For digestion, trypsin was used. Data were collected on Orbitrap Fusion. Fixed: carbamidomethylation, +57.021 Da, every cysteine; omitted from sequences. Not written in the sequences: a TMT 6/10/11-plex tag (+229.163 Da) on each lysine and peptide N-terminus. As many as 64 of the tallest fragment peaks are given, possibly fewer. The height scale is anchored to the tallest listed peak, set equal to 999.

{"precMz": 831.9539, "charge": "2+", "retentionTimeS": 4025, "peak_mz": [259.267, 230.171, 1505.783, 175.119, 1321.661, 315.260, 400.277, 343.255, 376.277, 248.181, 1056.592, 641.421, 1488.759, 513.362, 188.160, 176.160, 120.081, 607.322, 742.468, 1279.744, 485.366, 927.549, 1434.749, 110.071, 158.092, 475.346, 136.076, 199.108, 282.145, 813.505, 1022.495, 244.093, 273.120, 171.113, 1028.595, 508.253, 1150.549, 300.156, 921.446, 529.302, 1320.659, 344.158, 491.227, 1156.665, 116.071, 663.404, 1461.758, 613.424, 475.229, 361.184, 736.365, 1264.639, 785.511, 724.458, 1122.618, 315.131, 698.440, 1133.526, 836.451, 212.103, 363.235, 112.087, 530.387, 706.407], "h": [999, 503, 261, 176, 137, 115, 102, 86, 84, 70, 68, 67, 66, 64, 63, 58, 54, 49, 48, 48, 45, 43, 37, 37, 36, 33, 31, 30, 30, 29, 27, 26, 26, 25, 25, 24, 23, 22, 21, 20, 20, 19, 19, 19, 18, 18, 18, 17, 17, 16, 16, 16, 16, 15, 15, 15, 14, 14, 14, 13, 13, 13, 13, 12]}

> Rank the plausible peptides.
- IGLQTANEVFADR (0.99)

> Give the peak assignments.
Imm-R-NH3 at 112.087, Imm-F at 120.081, y1-NH3 at 158.092, y1 at 175.119, cleaved tag at 230.171, y2-NH3 at 273.120, internal ANE at 315.131, a1 at 315.260, b1 at 343.255, y3-NH3 at 344.158, y3 at 361.184, b2 at 400.277, a3 at 485.366, y4-NH3 at 491.227, y4 at 508.253, b3 at 513.362, y5 at 607.322, a4 at 613.424, b4 at 641.421, b5-H2O at 724.458, y6 at 736.365, b5 at 742.468, a6 at 785.511, b6 at 813.505, y8 at 921.446, b7 at 927.549, y9 at 1022.495, a8 at 1028.595, b8 at 1056.592, y10-NH3 at 1133.526, y10 at 1150.549, y12 at 1320.659